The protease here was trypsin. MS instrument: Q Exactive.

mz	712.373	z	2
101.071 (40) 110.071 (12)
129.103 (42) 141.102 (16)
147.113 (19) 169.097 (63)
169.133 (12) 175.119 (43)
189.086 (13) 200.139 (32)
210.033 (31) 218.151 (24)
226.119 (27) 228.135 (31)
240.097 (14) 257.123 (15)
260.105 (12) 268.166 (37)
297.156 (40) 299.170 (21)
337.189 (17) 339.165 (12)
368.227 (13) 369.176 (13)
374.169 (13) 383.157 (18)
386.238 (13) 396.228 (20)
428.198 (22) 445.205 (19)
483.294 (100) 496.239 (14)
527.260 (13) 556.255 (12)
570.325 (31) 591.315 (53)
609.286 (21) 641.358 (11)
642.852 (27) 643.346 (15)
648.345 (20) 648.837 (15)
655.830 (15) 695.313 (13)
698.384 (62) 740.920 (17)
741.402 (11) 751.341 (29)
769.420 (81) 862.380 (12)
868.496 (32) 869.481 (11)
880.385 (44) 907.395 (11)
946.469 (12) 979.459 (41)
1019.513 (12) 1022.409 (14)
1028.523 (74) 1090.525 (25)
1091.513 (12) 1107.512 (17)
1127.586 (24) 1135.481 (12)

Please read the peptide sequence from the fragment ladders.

The neutral mass is 1422.731 Da for the 2+ precursor at m/z 712.373.

y-ion ladder, read starting at the C-terminus, from H2O plus a proton (19.018):
y1 147.113: +128.095 = K
y2 218.151: +71.038 = A
y4 386.238: +168.087 = tentatively A + P, order unknown
y5 483.294: +97.056 = P
y6 570.325: +87.031 = S
y7 641.358: +71.033 = A
y8 698.384: +57.026 = G
y9 769.420: +71.036 = A
y10 868.496: +99.076 = V
y11 1028.523: +160.027 = C(+57.02)
y12 1127.586: +99.063 = V
Step from the final y ion to the whole peptide (MH+): 296.15 = an unread stretch

b ions: N-terminus first, starting mass one proton (1.007):
b? 226.119: +225.112 = tentatively P + Q, order unknown
b? 297.156: +71.037 = A
b? 396.228: +99.072 = V
b? 556.255: +160.027 = C(+57.02)

So far the sequence reads {225.112}AVC[Carbamidomethyl]VAGASP{168.087}AK, with masses in place of the unread parts.

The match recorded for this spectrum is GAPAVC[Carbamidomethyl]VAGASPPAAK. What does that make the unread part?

225.112 = GAP (calculated 225.111)
168.087 = PA (calculated 168.090)
Total: 1422.729 Da calculated, 1422.731 Da from the precursor.

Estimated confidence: almost certain, 99%
Assigned peaks: 147.11 y1, 218.15 y2, 386.24 y4, 483.29 y5, 570.33 y6, 641.36 y7, 698.38 y8, 769.42 y9, 868.50 y10, 1028.52 y11, 1127.59 y12, 648.35 y14++, 226.12 b3, 297.16 b4, 396.23 b5, 556.26 b6, 129.10 y1-H2O, 200.14 y2-H2O, 368.23 y4-H2O, 101.07 a2, 228.14 internal-VAG, 268.17 internal-PAV, 299.17 internal-VAGA, 337.19 internal-PPAA, 428.20 internal-PAVC[Carbamidomethyl]